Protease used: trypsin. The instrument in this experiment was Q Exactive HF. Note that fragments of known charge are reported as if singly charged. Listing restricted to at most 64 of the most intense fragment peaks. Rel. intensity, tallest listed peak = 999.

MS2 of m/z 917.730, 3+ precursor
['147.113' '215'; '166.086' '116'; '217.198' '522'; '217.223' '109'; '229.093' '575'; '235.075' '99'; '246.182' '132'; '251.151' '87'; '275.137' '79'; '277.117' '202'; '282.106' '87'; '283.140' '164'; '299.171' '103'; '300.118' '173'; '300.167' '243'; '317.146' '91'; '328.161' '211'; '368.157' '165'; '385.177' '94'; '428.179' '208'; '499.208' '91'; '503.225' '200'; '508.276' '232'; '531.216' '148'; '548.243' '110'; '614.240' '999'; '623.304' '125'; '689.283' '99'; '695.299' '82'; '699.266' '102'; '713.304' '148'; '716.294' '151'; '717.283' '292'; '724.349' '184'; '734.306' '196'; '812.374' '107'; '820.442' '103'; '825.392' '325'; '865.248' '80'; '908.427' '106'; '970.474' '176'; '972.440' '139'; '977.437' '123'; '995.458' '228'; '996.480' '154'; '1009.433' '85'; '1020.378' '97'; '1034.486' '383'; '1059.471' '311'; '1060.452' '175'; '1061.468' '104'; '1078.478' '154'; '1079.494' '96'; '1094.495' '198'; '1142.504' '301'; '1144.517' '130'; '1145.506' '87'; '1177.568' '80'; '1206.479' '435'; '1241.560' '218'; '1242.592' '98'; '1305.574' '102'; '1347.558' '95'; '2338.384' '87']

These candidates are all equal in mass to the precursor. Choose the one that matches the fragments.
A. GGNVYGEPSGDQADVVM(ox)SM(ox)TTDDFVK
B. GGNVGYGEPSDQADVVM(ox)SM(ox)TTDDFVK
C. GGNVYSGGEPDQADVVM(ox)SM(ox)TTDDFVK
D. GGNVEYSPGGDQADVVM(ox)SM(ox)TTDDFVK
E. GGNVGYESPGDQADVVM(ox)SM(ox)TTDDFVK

Candidate B, GGNVGYGEPSDQADVVM(ox)SM(ox)TTDDFVK. Tally of matched b and y ions: 14 for A, 17 for B, 13 for C, 13 for D and 15 for E.

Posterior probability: 0.99
Ion assignments: {"y1": 147.113, "y2": 246.182, "y4": 508.276, "y5": 623.304, "y6": 724.349, "y7": 825.392, "y8": 972.440, "y9": 1059.471, "y10": 1206.479, "y11": 1305.574, "y18++": 1009.433, "b3": 229.093, "b4": 328.161, "b5": 385.177, "b6": 548.243, "b8": 734.306, "b14": 1347.558, "y10-CH4SO": 1142.504, "y18-CH4SO++": 977.437, "b5-NH3": 368.157, "b6-NH3": 531.216, "b8-H2O": 716.294, "b8-NH3": 717.283, "a4": 300.167, "internal PSD-H2O": 282.106, "internal PSD": 300.118, "internal PSDQ": 428.179, "internal PSDQAD": 614.240}